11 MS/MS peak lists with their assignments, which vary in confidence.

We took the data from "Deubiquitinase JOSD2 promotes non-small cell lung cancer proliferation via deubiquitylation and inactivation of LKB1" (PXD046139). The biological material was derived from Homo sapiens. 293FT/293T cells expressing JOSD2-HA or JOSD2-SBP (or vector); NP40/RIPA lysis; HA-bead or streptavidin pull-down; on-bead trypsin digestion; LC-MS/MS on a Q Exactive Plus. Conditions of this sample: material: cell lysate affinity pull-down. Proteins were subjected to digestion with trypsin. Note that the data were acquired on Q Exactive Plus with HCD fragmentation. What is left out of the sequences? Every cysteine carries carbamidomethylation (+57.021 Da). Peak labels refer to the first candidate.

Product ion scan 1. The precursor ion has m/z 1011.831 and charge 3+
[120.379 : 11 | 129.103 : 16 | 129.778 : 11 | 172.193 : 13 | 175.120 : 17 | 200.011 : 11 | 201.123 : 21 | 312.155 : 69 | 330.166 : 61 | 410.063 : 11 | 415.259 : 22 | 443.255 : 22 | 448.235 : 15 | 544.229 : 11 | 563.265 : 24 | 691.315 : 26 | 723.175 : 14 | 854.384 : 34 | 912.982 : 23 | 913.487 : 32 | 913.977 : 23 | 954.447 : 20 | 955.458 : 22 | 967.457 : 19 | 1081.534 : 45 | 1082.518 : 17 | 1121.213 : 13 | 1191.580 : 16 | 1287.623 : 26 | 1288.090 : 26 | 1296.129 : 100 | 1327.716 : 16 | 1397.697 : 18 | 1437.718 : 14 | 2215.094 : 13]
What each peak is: 1296.129 y21^2, 312.155 b3-18, 330.166 b3, 1081.534 b19-18^2, 854.384 y6, 1287.623 y21-17^2, 691.315 y5, 563.265 y4, 415.259 a4, 443.255 b4, 201.123 b2, 967.457 y7, 175.120 y1, 1082.518 y17-17^2, 448.235 y3
Leading candidate: LSEIPIEACHFVSLENLNLYQN[Deamidated]CIR
Confidence: probable, 90%
Chemical formula: C133H209N35O42S2
Explained intensity: 61%
Observed mass: 3032.471 Da

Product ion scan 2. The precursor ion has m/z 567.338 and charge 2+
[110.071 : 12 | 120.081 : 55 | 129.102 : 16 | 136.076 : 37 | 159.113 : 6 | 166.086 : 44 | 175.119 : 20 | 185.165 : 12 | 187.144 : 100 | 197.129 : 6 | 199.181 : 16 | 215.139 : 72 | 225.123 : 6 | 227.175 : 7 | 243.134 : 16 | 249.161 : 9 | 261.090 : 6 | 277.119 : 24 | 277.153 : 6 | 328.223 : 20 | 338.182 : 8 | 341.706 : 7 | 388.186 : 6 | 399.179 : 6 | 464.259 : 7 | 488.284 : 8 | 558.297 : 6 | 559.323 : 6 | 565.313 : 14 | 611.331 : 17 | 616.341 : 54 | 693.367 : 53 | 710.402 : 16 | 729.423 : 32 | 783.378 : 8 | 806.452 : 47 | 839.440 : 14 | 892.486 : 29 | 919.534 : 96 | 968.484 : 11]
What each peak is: 187.144 a2, 919.534 y7, 215.139 b2, 693.367 y5, 806.452 y6, 136.076 imm. Y, 328.223 b3, 175.119 y1, 199.181 internal-IL-28, 565.313 y4, 249.161 internal-IY-28, 338.182 y2, 227.175 internal-IL, 277.153 internal-IY, 197.129 b2-18
Leading candidate: TILIQNIYR
Confidence: confident, 99%
Chemical formula: C52H88N14O14
Explained intensity: 55%
Observed mass: 1132.661 Da

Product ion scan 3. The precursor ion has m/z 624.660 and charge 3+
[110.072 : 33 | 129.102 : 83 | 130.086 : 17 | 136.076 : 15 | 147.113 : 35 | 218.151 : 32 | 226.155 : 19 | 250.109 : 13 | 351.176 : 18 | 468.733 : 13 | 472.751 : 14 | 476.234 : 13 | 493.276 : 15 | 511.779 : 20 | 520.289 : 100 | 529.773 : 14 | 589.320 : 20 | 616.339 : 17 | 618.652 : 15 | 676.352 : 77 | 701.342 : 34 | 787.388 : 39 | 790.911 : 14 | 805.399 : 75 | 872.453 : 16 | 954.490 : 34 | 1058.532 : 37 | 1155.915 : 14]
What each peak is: 129.102 b2^2, 676.352 y6, 805.399 y7, 787.388 y7-18, 1058.532 y10, 147.113 y1, 954.490 b9, 701.342 b6, 218.151 y2, 589.320 y5, 351.176 b6^2, 130.086 y1-17, 618.652 parent-18^3, 529.773 y10^2, 476.234 y4
Leading candidate: KKVDDDLGT[Dehydrated]IESLEEAK
Confidence: likely, 80%
Runners-up: KKVDDDLGTIE[Dehydrated]SLEEAK [unlikely, 5%]
Observed mass: 1870.958 Da

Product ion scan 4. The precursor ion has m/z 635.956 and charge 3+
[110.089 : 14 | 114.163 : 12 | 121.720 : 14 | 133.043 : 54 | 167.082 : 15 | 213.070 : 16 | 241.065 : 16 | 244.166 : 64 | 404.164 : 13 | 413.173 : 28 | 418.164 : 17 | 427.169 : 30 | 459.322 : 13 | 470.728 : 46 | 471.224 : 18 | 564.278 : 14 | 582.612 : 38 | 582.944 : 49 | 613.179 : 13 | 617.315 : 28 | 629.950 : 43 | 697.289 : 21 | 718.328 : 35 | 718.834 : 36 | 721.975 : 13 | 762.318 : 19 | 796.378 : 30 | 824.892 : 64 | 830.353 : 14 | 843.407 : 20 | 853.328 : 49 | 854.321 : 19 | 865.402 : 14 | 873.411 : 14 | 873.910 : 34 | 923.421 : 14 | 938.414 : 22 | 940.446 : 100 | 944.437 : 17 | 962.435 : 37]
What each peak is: none made
Leading candidate: unassigned
Observed mass: 1904.846 Da

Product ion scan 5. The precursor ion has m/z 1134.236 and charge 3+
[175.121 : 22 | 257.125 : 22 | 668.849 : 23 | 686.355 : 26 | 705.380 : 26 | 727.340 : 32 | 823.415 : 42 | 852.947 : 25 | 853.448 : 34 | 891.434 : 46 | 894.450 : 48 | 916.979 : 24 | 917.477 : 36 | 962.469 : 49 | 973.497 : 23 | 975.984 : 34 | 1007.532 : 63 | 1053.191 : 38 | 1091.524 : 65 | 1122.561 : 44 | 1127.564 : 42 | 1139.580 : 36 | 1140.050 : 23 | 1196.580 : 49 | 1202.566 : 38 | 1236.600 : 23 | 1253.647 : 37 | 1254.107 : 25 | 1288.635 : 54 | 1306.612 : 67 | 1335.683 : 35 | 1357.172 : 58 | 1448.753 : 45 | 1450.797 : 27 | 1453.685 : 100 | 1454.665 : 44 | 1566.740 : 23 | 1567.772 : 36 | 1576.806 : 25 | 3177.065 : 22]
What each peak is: 1453.685 y12, 1306.612 y11, 1091.524 y9, 1007.532 b9, 1357.172 y23^2, 1288.635 y22^2, 1196.580 y20^2, 962.469 y8, 894.450 b8, 891.434 y7, 1448.753 b13, 1122.561 b10, 1127.564 parent-18^3, 823.415 b7, 1202.566 y10-17, 917.477 b16^2 M+1, 1335.683 b12, 853.448 b15^2 M+1, 975.984 y16^2, 727.340 y12^2, 686.355 b6, 705.380 y5, 1576.806 b14, 852.947 b15^2, 916.979 b16^2, 1566.740 y13, 1236.600 b11, 973.497 b17^2, 175.121 y1, 257.125 internal-QQ
Leading candidate: LELCAVHALN[Deamidated]NVLQQQLFSQEAADEICKR at M+2
Confidence: likely, 80%
Runners-up: LELCAVHALNN[Deamidated]VLQQQLFSQEAADEICKR at M+2 [unlikely, 10%]
Observed mass: 3399.686 Da (M+2 peak)

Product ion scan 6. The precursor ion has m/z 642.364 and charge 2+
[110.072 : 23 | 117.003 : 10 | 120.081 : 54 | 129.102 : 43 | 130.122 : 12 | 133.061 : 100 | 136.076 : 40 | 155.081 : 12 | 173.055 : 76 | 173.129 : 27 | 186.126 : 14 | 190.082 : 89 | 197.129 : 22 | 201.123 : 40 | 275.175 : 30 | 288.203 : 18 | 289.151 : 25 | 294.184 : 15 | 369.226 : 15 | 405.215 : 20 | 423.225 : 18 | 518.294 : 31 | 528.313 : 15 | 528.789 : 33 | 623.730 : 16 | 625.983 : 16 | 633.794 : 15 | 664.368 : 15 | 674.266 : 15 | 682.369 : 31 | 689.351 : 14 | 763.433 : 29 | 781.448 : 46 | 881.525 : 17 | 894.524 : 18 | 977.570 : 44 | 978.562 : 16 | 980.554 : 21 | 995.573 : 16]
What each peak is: 133.061 y1, 190.082 y2, 173.055 y2-17, 781.448 b7, 977.570 b9-18, 201.123 internal-TV, 682.369 b6, 763.433 b7-18, 173.129 internal-TV-28, 289.151 y3, 894.524 b8, 423.225 b4-18, 995.573 b9, 978.562 b9-17, 664.368 b6-18
Leading candidate: EPLTIQVLTVGN
Confidence: confident, 99%
Chemical formula: C57H98N14O19
Explained intensity: 53%
Observed mass: 1282.713 Da

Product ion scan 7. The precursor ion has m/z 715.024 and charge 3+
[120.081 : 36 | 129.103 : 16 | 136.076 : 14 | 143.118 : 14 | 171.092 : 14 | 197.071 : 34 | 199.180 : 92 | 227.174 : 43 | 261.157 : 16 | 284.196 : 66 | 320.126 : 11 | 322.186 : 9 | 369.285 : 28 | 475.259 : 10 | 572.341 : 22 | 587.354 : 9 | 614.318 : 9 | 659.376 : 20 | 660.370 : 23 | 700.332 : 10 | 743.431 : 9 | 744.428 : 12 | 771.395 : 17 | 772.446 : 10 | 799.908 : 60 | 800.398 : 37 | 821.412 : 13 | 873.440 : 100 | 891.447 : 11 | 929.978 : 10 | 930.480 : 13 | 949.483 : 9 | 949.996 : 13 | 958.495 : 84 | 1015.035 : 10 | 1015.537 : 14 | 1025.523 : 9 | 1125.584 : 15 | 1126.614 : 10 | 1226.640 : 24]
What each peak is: 120.081 imm. F, 660.370 b6, 129.103 y1-18, 261.157 y2, 136.076 imm. Y, 744.428 y7, 700.332 b12^2
Leading candidate: KDGVFLYFEDNAGVIVN[Deamidated]NK
Confidence: possible, 50%
Observed mass: 2142.050 Da

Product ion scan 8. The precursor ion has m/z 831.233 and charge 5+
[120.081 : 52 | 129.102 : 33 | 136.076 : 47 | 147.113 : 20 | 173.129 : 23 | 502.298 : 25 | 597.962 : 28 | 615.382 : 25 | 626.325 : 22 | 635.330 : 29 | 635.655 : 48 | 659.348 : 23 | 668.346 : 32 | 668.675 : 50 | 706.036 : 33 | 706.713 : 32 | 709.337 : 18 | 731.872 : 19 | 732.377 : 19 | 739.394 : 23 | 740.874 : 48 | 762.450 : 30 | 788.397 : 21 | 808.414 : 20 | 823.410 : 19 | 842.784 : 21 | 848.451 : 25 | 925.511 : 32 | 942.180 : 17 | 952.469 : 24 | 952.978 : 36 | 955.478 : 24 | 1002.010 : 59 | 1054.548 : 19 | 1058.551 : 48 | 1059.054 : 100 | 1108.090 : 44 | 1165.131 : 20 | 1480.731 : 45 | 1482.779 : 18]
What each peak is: 1059.054 b17^2 M+1, 1002.010 b16^2, 120.081 imm. F, 668.675 b16^3 M+1, 740.874 y12^2, 1058.551 b17^2, 136.076 imm. Y, 1480.731 y12, 1108.090 b18^2, 952.978 b15^2 M+1, 706.036 b17^3, 129.102 y1-18, 668.346 b16^3, 925.511 y7, 762.450 y6, 848.451 b21^3, 615.382 y5, 502.298 y4, 952.469 b15^2, 147.113 y1, 808.414 y33^5, 732.377 b11^2 M+1, 1054.548 y8, 731.872 b11^2
Leading candidate: LLYHFLQLHCHPACLVLVLNTQPAEEEYFINQLK at M+1
Confidence: probable, 85%
Chemical formula: C192H292N48O51S2
Explained intensity: 70%
Observed mass: 4151.129 Da (M+1 peak)

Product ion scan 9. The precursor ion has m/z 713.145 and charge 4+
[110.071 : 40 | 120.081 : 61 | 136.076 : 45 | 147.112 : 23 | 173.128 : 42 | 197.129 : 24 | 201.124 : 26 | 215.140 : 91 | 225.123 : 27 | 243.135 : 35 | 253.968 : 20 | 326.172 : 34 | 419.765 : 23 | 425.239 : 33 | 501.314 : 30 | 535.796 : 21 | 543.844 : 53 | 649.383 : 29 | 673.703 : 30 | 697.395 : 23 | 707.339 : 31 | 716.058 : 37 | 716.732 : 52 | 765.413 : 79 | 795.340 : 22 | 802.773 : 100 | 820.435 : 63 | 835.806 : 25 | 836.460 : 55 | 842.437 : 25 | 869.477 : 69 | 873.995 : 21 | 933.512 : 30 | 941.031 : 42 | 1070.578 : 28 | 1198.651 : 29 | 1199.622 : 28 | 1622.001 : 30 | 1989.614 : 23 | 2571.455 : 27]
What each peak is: 802.773 y22^3, 215.140 a2, 869.477 y24^3, 820.435 y7, 120.081 imm. F, 173.128 internal-TV-28, 941.031 y17^2, 110.071 imm. H, 716.058 y20^3, 243.135 b2, 326.172 b3-18, 425.239 b4-18, 707.339 y6, 933.512 y8, 1198.651 y10, 1070.578 y9, 225.123 b2-18, 201.124 internal-TV, 835.806 y23^3, 697.395 y12-17^2, 535.796 y9^2
Leading candidate: ELTVLFGAHGSLVNIVQHIIMSNVTR at M+1
Confidence: probable, 90%
Chemical formula: C127H210N36O36S
Explained intensity: 58%
Observed mass: 2848.551 Da (M+1 peak)

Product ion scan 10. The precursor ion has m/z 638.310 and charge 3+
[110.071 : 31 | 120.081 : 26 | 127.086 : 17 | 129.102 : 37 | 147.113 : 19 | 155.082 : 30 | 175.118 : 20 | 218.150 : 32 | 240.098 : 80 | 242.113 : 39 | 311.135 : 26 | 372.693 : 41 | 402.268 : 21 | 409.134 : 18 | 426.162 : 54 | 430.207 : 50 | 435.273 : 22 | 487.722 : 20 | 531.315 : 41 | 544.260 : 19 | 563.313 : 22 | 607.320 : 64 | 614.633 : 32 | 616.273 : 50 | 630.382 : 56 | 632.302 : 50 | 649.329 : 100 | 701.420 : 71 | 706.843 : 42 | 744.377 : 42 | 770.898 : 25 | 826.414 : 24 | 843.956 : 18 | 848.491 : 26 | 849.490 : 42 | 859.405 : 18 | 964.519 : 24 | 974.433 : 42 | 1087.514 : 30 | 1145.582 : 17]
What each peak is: 649.329 y11^2, 607.320 y5, 616.273 b6, 430.207 y7^2, 632.302 parent-18^3, 706.843 y12^2, 974.433 y8, 744.377 y6, 372.693 y6^2, 242.113 b3, 110.071 imm. H, 155.082 b2, 1087.514 y9, 120.081 imm. F, 770.898 y13^2, 826.414 b8, 435.273 y3, 487.722 y8^2, 175.118 y1, 544.260 y9^2, 859.405 y7, 127.086 a2
Leading candidate: [Delta:H(2)C(2)]-AGSMKDPLLDDHGDFIR
Confidence: likely, 80%
Observed mass: 1911.908 Da

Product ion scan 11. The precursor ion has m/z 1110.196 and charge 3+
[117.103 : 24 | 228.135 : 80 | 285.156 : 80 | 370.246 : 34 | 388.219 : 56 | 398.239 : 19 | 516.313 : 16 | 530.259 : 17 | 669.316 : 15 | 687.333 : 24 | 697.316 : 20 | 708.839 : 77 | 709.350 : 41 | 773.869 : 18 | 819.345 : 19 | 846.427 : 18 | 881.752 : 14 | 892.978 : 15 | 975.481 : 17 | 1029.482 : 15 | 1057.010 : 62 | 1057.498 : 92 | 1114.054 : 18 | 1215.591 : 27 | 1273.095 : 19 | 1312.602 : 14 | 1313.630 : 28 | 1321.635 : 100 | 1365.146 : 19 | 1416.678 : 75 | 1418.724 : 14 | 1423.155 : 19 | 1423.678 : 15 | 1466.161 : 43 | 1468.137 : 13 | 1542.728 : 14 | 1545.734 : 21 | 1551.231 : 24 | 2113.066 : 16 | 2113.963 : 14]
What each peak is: 1321.635 y24^2, 1057.498 y19^2, 285.156 b3, 228.135 b2, 708.839 y13^2, 1416.678 y13, 388.219 y4, 1466.161 y27^2, 370.246 a4, 1215.591 b12, 687.333 b7, 1551.231 y29^2, 1545.734 y14, 1365.146 y25^2, 398.239 b4, 1273.095 y23^2, 846.427 y8, 975.481 y9, 516.313 y5, 669.316 b7-18, 1542.728 y29-17^2, 2113.963 y19, 1312.602 y24-18^2
Leading candidate: VQGISDSPNGFLPNN[Deamidated]LEEPACLENSEKPSGK
Confidence: unlikely, 30%
Runners-up: VQGISDSPN[Deamidated]GFLPNNLEEPACLENSEKPSGK [unlikely, 30%]; VQGISDSPNGFLPN[Deamidated]NLEEPACLENSEKPSGK [unlikely, 25%]
Observed mass: 3327.566 Da